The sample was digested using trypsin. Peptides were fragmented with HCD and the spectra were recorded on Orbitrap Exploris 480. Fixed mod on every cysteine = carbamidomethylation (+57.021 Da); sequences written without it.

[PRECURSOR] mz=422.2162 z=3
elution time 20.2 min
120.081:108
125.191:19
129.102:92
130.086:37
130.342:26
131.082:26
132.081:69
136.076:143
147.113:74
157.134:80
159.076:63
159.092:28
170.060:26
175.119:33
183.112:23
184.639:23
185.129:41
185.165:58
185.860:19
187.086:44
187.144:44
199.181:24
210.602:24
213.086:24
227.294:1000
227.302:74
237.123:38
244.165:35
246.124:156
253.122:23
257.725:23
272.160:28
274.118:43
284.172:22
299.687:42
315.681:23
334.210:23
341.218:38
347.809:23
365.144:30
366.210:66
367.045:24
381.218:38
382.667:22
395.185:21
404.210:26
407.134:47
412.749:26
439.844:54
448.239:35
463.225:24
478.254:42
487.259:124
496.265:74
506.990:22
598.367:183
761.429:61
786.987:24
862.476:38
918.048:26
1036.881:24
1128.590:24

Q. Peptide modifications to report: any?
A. None.

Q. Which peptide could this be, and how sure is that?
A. SWETYPRPTK (very strong)

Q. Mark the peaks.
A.
- 129.102: y1-18
- 130.086: y1-17
- 136.076: immonium Y
- 147.113: y1
- 159.092: immonium W
- 246.124: a2
- 274.118: b2
- 299.687: y5^2
- 381.218: y6^2
- 487.259: y8-18^2
- 496.265: y8^2
- 598.367: y5
- 761.429: y6
- 862.476: y7

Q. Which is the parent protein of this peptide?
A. C4b-binding protein alpha chain (C4BPA, P04003), residues 309 to 318.

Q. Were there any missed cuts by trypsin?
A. No site was missed.